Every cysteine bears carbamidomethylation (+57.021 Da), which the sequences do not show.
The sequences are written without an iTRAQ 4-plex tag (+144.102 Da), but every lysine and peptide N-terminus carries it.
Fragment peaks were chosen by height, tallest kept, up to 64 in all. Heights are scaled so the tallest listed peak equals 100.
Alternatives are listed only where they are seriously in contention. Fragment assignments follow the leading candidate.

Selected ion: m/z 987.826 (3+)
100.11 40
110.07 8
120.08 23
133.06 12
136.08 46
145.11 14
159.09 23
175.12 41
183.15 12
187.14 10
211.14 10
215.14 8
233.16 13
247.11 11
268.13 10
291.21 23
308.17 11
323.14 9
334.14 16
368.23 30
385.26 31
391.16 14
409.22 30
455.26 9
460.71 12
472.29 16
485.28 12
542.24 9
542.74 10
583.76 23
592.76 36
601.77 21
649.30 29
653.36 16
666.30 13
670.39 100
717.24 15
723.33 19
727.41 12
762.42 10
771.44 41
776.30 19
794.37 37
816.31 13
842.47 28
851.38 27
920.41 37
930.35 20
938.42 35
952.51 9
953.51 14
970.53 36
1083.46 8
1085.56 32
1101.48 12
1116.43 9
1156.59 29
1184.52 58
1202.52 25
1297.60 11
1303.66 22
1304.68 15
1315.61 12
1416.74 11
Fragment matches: 175.12 -> y1 +R; 385.26 -> y3 +PI; 472.29 -> y4 +S; 670.39 -> y6 +PT; 771.44 -> y7 +T; 842.47 -> y8 +A; 970.53 -> y9 +Q; 1085.56 -> y10 +D; 1156.59 -> y11 +A; 1303.66 -> y12 +F; 1416.74 -> y13 +L; 308.17 -> b1 +Y; 409.22 -> b2 +T; 666.30 -> b4 +PC; 723.33 -> b5 +G; 794.37 -> b6 +A; 851.38 -> b7 +G; 938.42 -> b8 +S; 1101.48 -> b9 +Y; 1202.52 -> b10 +T; 1315.61 -> b11 +I; 368.23 -> y3-NH3; 455.26 -> y4-NH3; 653.36 -> y6-NH3; 952.51 -> y9-H2O; 953.51 -> y9-NH3; 920.41 -> b8-H2O; 1083.46 -> b9-H2O; 1184.52 -> b10-H2O; 1297.60 -> b11-H2O; 183.15 -> internal PI-CO; 187.14 -> internal TI-CO; 211.14 -> internal PI; 215.14 -> internal TI; 334.14 -> internal FAD; 120.08 -> imm(F); 136.08 -> imm(Y); 145.11 -> tag ion
Shortlist:
* YTPCGAGSYTIMVLFADQATPTSPIR 0.99
PTMs: only the fixed ones | Calculated mass: 2960.4534 Da | Intensity explained: 69% | Bond coverage: 21 of 25 | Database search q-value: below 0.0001 | Protein match: Filamin-A (Flna, Q8BTM8) | Protein positions: 838-863 | Species: Mus musculus | Precursor neutral mass: 2960.456 Da | Order taken from the database: P3-C4, M12-V13, P21-T22, P24-I25

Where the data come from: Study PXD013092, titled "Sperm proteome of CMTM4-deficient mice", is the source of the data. The sample derives from Mus musculus. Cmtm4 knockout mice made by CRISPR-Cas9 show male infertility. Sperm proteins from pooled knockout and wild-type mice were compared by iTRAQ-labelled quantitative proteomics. Conditions of this sample: material: sperm; itraq mix: Cmtm4 knockout and wild type. Proteolytic enzyme: trypsin. Tandem mass spectra were obtained on Q Exactive.